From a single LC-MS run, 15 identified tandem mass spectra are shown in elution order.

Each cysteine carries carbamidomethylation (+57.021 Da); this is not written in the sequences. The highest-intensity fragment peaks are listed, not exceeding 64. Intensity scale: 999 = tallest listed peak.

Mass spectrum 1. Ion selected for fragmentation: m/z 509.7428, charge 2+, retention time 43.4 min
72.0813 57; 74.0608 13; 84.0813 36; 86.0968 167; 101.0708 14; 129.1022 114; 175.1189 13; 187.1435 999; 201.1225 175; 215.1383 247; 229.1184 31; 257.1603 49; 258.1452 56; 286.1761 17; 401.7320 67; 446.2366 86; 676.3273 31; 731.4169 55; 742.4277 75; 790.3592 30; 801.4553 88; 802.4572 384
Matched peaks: y1 175.1189 | y4 446.2366 | y6 676.3273 | b2 229.1184 | a2 201.1225 | immonium T 74.0608 | immonium L/I 86.0968
Ranking: {"DLNTEEAAR": "99%"}
Elemental formula: C40H67N13O18; Mass error: -1.6 ppm; Organism: Pseudomonas putida; Order not fixed by the main ion series: D1-L2, T4-E5, E6-A8

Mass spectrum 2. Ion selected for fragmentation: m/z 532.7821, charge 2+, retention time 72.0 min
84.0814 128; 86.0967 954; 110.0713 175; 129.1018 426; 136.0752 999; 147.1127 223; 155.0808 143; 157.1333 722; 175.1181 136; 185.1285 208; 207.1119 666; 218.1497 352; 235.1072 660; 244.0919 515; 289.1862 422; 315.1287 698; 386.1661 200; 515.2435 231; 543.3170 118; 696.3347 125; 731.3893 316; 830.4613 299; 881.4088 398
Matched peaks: y1 147.1127 | y5 543.3170 | y7 731.3893 | y8 830.4613 | b2 235.1072 | y1-H2O 129.1018 | a2 207.1119 | immonium K-NH3 84.0814 | immonium Y 136.0752
Ranking: {"YAVSTPEAVK": "90%"}
Elemental formula: C48H77N11O16; Mass error: -5.0 ppm; Organism: Pseudomonas putida; Order not fixed by the main ion series: Y1-A2, S4-T5, P6-V9

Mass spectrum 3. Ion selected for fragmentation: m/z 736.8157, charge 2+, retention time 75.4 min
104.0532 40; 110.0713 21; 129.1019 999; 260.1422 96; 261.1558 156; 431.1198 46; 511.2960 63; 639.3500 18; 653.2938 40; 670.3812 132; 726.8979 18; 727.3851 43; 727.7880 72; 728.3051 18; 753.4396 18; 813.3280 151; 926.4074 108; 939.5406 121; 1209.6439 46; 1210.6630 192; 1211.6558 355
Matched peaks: y6 653.2938 | y7 813.3280 | y8 926.4074 | b4-NH3 431.1198 | p-NH3²⁺ 728.3051 | immonium M 104.0532
Ranking: {"QGDM[Oxidation]VLCGSNYGR": "90%"}
Elemental formula: C58H93N19O22S2; Mass error: -1.1 ppm; Organism: Pseudomonas putida; Order not fixed by the main ion series: Q1-V5, G8-R13

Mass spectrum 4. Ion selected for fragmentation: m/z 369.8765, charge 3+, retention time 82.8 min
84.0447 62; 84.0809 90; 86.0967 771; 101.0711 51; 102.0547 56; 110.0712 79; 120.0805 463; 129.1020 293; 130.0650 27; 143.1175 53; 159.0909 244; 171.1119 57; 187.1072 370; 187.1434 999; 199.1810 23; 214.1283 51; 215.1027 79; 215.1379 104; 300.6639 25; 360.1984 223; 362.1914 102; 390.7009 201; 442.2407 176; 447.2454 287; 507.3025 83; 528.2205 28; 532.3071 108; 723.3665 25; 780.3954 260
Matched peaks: y4 507.3025 | y6 723.3665 | y6²⁺ 362.1914 | y7 780.3954 | y7²⁺ 390.7009 | y8²⁺ 447.2454 | b2 215.1379 | y1-H2O 129.1020 | a2 187.1434 | internal-LG-CO 143.1175 | internal-LG 171.1119 | immonium E-H2O 84.0447 | immonium K-NH3 84.0809 | immonium L/I 86.0967 | immonium E 102.0547 | immonium F 120.0805
Ranking: {"TLLGSEGFRK": "90%"}
Elemental formula: C49H82N14O15; Mass error: -0.7 ppm; Organism: Pseudomonas putida; Order not fixed by the main ion series: T1-L2, S5-E6, G7-K10

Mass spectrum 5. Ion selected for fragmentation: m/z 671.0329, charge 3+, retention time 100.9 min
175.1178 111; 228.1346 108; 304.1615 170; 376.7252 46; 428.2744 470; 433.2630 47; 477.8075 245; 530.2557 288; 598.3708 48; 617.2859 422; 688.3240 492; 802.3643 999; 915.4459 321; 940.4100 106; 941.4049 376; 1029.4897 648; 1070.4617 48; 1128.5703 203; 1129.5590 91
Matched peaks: y1 175.1178 | y2 304.1615 | y4 530.2557 | y5 617.2859 | y6 688.3240 | y7 802.3643 | y8 915.4459 | y9 1029.4897 | y10 1128.5703 | b5 598.3708 | b7-H2O²⁺ 376.7252 | b8-H2O²⁺ 433.2630 | internal-NL 228.1346
Ranking: {"RAELKATIVNLNASPEER": "99%"}
Elemental formula: C85H147N27O29; Mass error: -4.4 ppm; Organism: Pseudomonas putida; Order not fixed by the main ion series: R1-K5, A6-I8, P15-E16

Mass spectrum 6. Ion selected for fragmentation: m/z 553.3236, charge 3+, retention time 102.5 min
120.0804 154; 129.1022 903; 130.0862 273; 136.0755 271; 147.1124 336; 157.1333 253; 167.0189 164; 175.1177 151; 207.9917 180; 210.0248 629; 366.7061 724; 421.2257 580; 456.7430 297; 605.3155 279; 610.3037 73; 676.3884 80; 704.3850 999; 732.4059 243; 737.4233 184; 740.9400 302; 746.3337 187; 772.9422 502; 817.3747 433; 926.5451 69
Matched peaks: y1 175.1177 | y6 732.4059 | y6²⁺ 366.7061 | y13²⁺ 737.4233 | y14²⁺ 772.9422 | b9 926.5451 | y14-CH4SO²⁺ 740.9400 | a2 157.1333 | immonium F 120.0804
Ranking: {"IAGFRPGKVPM[Oxidation]TVIR": "90%"}
Elemental formula: C75H128N22O18S; Mass error: -0.5 ppm; Organism: Pseudomonas putida; Order not fixed by the main ion series: G3-V9, P10-I14
Likely co-fragmented peptide: RWYVVHAYSGYEK (3+), giving y1 147.1124 | b4 605.3155 | b5 704.3850 | y6 746.3337 | y7 817.3747

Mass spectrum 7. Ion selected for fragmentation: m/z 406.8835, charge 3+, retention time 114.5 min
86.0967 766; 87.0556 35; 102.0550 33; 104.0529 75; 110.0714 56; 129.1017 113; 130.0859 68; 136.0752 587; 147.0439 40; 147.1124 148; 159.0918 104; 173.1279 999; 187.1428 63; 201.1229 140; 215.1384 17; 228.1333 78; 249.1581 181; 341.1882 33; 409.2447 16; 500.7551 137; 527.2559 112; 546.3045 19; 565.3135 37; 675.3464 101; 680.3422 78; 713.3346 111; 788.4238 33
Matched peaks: y1 147.1124 | y3 409.2447 | y4 546.3045 | y5 675.3464 | y6 788.4238 | b2 201.1229 | y1-H2O 129.1017 | y1-NH3 130.0859 | y8-H2O²⁺ 500.7551 | a2 173.1279 | internal-TI-CO 187.1428 | internal-TI 215.1384 | immonium L/I 86.0967 | immonium E 102.0550 | immonium H 110.0714 | immonium Y 136.0752
Ranking: {"SLETIEHYVK": "99%"}
Elemental formula: C55H87N13O18; Mass error: -0.4 ppm; Organism: Pseudomonas putida; Order not fixed by the main ion series: S1-L2, E3-T4, Y8-V9

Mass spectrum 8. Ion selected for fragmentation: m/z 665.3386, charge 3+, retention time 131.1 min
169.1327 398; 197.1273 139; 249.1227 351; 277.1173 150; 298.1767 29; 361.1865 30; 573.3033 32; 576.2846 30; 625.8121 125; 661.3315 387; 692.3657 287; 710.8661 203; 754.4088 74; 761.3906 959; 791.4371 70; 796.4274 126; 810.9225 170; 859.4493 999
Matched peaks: y10²⁺ 576.2846 | y11²⁺ 625.8121 | y12²⁺ 661.3315 | y13²⁺ 710.8661 | y14²⁺ 761.3906 | y15²⁺ 810.9225 | y16²⁺ 859.4493 | y16³⁺ 573.3033 | b2 277.1173 | a2 249.1227 | internal-PV-CO 169.1327 | internal-PV 197.1273 | internal-PVT 298.1767
Ranking: {"FEPVTVAVSAGQYENARR": "90%"}
Elemental formula: C87H136N26O28; Mass error: -3.9 ppm; Organism: Pseudomonas putida; Order not fixed by the main ion series: F1-E2, S9-R18

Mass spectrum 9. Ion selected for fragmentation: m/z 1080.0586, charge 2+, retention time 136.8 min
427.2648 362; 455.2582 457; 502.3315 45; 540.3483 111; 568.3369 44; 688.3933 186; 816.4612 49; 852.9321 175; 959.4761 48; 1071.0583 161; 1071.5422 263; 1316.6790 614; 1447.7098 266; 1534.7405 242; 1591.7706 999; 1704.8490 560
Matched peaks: y4 502.3315 | y6 688.3933 | y7 816.4612 | y12 1316.6790 | y13 1447.7098 | y14 1534.7405 | y15 1591.7706 | y16 1704.8490 | y16²⁺ 852.9321 | y19²⁺ 959.4761 | b6 455.2582 | b7 568.3369 | a6 427.2648 | a7 540.3483 | p-H2O²⁺ 1071.0583 | p-NH3²⁺ 1071.5422
Ranking: {"GALGGVLGSMGTENVQGEVQKK": "90%"}
Elemental formula: C90H155N27O32S; Mass error: -1.2 ppm; Organism: Pseudomonas putida; Order not fixed by the main ion series: G1-L3, G4-V6, G11-V15, G17-E18, V19-K22

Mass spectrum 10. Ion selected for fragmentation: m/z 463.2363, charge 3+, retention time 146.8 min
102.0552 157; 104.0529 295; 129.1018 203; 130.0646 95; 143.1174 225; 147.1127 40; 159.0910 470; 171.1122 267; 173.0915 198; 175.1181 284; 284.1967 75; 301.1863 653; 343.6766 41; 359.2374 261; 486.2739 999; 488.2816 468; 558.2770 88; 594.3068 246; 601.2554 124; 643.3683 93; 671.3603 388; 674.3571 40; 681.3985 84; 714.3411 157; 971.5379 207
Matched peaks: y1 175.1181 | y3 359.2374 | y4 488.2816 | y5 674.3571 | y9²⁺ 594.3068 | b5 601.2554 | b6 714.3411 | a2 173.0915 | immonium E 102.0552 | immonium W 159.0910
Ranking: {"AEERDLWEALR": "99%"}
Elemental formula: C60H94N18O20; Mass error: -1.5 ppm; Organism: Pseudomonas putida; Order not fixed by the main ion series: A1-E2, E3-D5, A9-L10

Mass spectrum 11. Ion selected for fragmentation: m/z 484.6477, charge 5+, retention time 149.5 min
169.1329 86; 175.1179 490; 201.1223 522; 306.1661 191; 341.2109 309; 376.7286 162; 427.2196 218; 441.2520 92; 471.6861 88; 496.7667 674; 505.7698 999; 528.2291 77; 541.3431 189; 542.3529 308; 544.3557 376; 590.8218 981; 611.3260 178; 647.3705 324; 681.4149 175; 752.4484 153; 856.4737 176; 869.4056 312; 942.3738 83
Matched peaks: y1 175.1179 | y5 544.3557 | y6 681.4149 | y6²⁺ 341.2109 | y7 752.4484 | y7²⁺ 376.7286 | y8²⁺ 441.2520 | y9²⁺ 505.7698 | y11²⁺ 590.8218 | y12²⁺ 647.3705 | b8 942.3738 | b8²⁺ 471.6861 | b9²⁺ 528.2291 | y9-H2O²⁺ 496.7667
Ranking: {"NNEFDHANLALGIEEAHALGKR": "90%"}
Elemental formula: C104H163N33O34; Mass error: -0.8 ppm; Organism: Pseudomonas putida; Order not fixed by the main ion series: N1-N8, G12-I13, A18-K21

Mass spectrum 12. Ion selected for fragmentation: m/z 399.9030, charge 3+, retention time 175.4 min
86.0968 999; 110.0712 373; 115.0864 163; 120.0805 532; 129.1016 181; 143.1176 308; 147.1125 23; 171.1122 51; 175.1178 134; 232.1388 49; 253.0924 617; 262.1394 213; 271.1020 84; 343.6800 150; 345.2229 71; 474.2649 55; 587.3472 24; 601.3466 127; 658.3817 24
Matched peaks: y1 175.1178 | y2 232.1388 | y3 345.2229 | y4 474.2649 | y5 587.3472 | y6 658.3817 | b2 171.1122 | a2 143.1176 | immonium L/I 86.0968
Ranking: {"GIGQAIALELGR": "99%"}
Elemental formula: C52H92N16O16; Mass error: -0.5 ppm; Organism: Pseudomonas putida; Order not fixed by the main ion series: G1-I2, G3-I6

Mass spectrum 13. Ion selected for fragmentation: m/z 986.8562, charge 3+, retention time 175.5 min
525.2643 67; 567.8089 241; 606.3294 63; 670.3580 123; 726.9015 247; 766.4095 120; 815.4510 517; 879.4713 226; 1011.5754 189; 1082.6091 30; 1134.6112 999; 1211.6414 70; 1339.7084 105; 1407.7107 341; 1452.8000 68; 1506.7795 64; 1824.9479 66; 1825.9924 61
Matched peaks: y7 766.4095 | y11 1134.6112 | y11²⁺ 567.8089 | y14 1407.7107 | y15 1506.7795 | b7 815.4510 | b9 1011.5754 | b10 1082.6091 | b11 1211.6414 | b11²⁺ 606.3294 | b12 1339.7084 | b12²⁺ 670.3580 | b13 1452.8000 | b13²⁺ 726.9015 | b17 1824.9479 | internal-PVAEQ 525.2643
Ranking: {"RLFVNGQPVAEQLVGSEPGTLGSAQLYK": "90%"}
Elemental formula: C132H212N36O41; Mass error: -4.8 ppm; Organism: Pseudomonas putida; Order not fixed by the main ion series: R1-Q7, P8-V9, G15-E17, P18-L21, G22-K28

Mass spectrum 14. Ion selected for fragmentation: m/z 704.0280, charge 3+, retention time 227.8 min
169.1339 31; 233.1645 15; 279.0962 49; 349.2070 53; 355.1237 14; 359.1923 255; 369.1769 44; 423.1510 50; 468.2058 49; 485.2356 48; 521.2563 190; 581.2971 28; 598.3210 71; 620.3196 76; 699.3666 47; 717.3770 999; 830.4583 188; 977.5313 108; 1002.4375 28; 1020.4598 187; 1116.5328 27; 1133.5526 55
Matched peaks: y3 349.2070 | y5 521.2563 | y6 620.3196 | y7 717.3770 | y7²⁺ 359.1923 | y8 830.4583 | y9 977.5313 | b4 485.2356 | b5 598.3210 | b9 1020.4598 | b10 1133.5526 | y7-H2O 699.3666 | b3-NH3 355.1237 | b4-NH3 468.2058 | b5-NH3 581.2971 | b9-H2O 1002.4375 | b10-NH3 1116.5328 | internal-YD 279.0962 | internal-PVGD 369.1769 | internal-GSYD 423.1510
Ranking: {"QENLLGSYDLFLPVGDTTK": "99%"}
Elemental formula: C95H148N22O32; Mass error: -0.4 ppm; Organism: Pseudomonas putida; Order not fixed by the main ion series: Q1-L4, G6-D9, G15-D16, T17-K19

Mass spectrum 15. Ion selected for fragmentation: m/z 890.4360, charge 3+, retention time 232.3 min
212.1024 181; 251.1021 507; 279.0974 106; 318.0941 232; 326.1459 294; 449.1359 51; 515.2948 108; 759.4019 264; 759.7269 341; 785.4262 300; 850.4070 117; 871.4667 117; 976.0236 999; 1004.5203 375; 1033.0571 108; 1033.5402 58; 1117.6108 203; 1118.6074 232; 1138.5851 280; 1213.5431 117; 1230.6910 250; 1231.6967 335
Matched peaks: y5 515.2948 | y8 871.4667 | y13²⁺ 785.4262 | y17²⁺ 976.0236 | y18²⁺ 1033.0571 | y20²⁺ 1138.5851 | y20³⁺ 759.4019 | b2 279.0974 | b11 1213.5431 | a2 251.1021 | internal-PN 212.1024 | internal-PNN 326.1459
Ranking: {"DYDPNNPGNILFYFKQEVTAPAR": "90%"}
Elemental formula: C122H177N31O37; Mass error: -2.2 ppm; Organism: Pseudomonas putida; Order not fixed by the main ion series: D1-Y2, P4-N5, P7-I10, F12-K15, Q16-V18, T19-R23

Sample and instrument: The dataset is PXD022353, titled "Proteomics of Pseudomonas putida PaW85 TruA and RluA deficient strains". The sample comes from Pseudomonas putida KT2440. Recorded for this sample: strain: PaW85 (KT2440 isogenic); material: whole cells; genotype: rluA deletion; medium: M9 glucose + casamino acids; time: mid-log phase. The proteins had been digested by trypsin. Note that the instrument was LTQ Orbitrap XL.